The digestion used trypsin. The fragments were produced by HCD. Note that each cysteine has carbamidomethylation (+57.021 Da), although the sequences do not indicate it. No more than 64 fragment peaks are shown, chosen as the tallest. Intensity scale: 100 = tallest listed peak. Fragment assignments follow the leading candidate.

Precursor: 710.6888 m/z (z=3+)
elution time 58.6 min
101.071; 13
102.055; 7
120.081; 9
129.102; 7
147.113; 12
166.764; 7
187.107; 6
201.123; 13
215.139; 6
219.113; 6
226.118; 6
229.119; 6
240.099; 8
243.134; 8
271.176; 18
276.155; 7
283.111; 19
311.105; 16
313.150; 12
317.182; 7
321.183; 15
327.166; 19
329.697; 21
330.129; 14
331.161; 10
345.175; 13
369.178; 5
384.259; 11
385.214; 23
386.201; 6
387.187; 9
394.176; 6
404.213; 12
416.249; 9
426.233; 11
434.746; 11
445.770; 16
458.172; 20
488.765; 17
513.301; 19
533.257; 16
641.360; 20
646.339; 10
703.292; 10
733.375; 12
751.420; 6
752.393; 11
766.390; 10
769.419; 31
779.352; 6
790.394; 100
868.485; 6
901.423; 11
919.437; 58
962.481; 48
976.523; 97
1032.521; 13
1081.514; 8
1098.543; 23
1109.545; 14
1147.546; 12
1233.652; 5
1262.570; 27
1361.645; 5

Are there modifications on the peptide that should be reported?
Yes, modified as follows: carbamylation on the N-terminus.

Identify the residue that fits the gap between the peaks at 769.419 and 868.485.
Measured gap 99.066 versus residue mass 99.068: a match to valine (V).

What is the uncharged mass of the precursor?
Applying (m/z − 1.00728) × 3 yields 2129.045 Da.

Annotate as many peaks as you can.
790.394 = y7, 919.437 = y8, 769.419 = b6, 1262.570 = y11, 1098.543 = b9, 385.214 = b6(2+), 641.360 = b5, 513.301 = b4, 271.176 = b2, 533.257 = y4, 321.183 = b5(2+), 330.129 = internal VDD, 201.123 = internal SL, 1032.521 = y9, 101.071 = Q immonium, 1147.546 = y10, 404.213 = y3, 147.113 = y1, 733.375 = y6, 901.423 = y8-H2O, 752.393 = b6-NH3, 384.259 = b3, 426.233 = b7-NH3(2+), 434.746 = b7(2+), 646.339 = y5, 387.187 = y3-NH3, 1081.514 = b9-NH3, 243.134 = internal LE, 129.102 = y1-H2O, 276.155 = y2, 102.055 = E immonium, 868.485 = b7, 229.119 = internal DL, 215.139 = internal LE-CO, 386.201 = y3-H2O, 1361.645 = y12

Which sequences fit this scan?
#1 [+43.0058]-VKLEQQVDDLEGSLEQEK - 99%

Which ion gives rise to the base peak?
m/z 790.394, ion y7, the last 7 residues (GSLEQEK), charge 1+.

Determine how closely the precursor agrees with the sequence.
Calculated m/z: 710.6902; error: -2.0 ppm.